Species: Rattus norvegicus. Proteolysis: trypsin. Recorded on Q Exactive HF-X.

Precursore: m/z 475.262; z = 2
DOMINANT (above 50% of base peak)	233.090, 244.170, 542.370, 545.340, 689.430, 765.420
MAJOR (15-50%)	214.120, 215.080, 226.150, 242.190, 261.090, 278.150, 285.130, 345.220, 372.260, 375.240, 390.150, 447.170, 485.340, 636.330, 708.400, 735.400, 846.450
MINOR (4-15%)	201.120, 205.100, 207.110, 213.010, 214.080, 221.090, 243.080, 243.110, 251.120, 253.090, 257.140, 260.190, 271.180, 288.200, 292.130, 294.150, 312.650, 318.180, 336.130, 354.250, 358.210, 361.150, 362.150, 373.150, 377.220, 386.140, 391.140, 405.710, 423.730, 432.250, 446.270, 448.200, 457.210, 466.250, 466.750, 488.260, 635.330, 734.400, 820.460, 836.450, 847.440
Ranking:
#1 EMFGLKPK, 0.99
Modifications: none
Calculated monoisotopic mass: 948.5103 Da
Matched intensity: 37%
Source protein: Flavin-containing monooxygenase 5 (Fmo5, Q8K4C0)
Location: 268-275
Organism: Rattus norvegicus
Termini: one end was not made by the enzyme
Ions assigned: 244.170 y2 +PK; 372.260 y3 +K; 485.340 y4 +L; 542.370 y5 +G; 689.430 y6 +F; 345.220 y6 2+; 820.460 y7 +M; 261.090 b2 +EM; 354.250 y3-H2O; 243.080 b2-H2O; 390.150 b3-H2O; 447.170 b4-H2O; 466.250 prec-H2O 2+; 466.750 prec-NH3 2+; 318.180 int. FGL